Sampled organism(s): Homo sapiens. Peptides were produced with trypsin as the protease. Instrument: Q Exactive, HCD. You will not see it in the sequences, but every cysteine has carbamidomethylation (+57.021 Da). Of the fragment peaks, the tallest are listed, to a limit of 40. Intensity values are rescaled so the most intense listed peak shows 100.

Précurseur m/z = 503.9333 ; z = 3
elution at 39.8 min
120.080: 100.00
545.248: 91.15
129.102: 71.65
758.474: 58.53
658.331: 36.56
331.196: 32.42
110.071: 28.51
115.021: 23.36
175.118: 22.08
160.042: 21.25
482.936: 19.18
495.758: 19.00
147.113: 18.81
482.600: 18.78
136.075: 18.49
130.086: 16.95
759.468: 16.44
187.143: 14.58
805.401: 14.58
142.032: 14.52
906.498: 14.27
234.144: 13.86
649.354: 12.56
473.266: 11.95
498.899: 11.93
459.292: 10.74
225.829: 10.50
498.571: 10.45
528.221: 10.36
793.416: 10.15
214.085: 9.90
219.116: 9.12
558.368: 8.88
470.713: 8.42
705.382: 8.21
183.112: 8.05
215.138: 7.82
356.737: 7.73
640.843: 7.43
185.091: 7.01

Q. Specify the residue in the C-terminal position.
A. K (lysine).

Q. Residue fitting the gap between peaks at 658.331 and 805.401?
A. The gap amounts to 147.070; the matching residue is phenylalanine (F) at residue mass 147.068.

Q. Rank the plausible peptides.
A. RLCDLFM(ox)VKPSK 99%

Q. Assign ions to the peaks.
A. 147.113 y1, 234.144 y2, 331.196 y3, 459.292 y4, 545.248 b4, 658.331 b5, 805.401 b6, 129.102 y1-H2O, 130.086 y1-NH3, 528.221 b4-NH3, 482.600 precursor-CH4SO(3+), 185.091 int PS, 120.080 immonium F, 482.936 precursor-CH4SO(3+) 13C

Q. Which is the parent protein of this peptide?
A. Protein polybromo-1 (PBRM1, Q86U86), residues 541 to 552.

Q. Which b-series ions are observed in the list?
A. b4, b5 and b6.

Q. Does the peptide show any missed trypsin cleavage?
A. 1 altogether: after R1.

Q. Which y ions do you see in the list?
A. y1, y2, y3 and y4.